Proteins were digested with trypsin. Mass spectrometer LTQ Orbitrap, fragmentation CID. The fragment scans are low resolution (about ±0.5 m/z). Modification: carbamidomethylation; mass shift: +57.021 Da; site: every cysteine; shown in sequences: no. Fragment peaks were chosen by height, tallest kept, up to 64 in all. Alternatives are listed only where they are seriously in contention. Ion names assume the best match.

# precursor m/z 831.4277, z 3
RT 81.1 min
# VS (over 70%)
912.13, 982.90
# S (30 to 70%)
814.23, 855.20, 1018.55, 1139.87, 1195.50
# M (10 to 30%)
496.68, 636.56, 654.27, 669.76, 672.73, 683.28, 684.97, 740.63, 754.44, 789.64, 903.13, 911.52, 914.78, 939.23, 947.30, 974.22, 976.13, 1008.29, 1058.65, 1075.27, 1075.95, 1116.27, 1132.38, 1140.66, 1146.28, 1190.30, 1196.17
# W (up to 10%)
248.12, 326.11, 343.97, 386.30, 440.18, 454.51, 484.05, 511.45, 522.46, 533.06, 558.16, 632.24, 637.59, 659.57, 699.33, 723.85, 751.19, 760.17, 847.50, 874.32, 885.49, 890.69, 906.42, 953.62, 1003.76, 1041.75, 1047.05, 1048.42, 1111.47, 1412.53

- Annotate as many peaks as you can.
  - y8^2+, 454.51
- y11^2+ +LSR, 632.24
- y12^2+ +T, 683.28
- y14^2+ +NV, 789.64
- y15^2+ +M, 855.20
- y16^2+ +I, 911.52
- y17^2+ +A, 947.30
- y18^2+ +A, 982.90
- y20^2+ +NA, 1075.27
- y21^2+ +E, 1139.87
- y21^3+, 760.17
- y22^2+ +T, 1190.30
- b3-18, 326.11
- b4-18, 440.18
- b7-17, 654.27

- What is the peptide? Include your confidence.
  LTENAAAIMNVTLSRAEQAEGFR
Match confidence: secure
Also possible: none found

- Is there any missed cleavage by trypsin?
  1 altogether: after R15.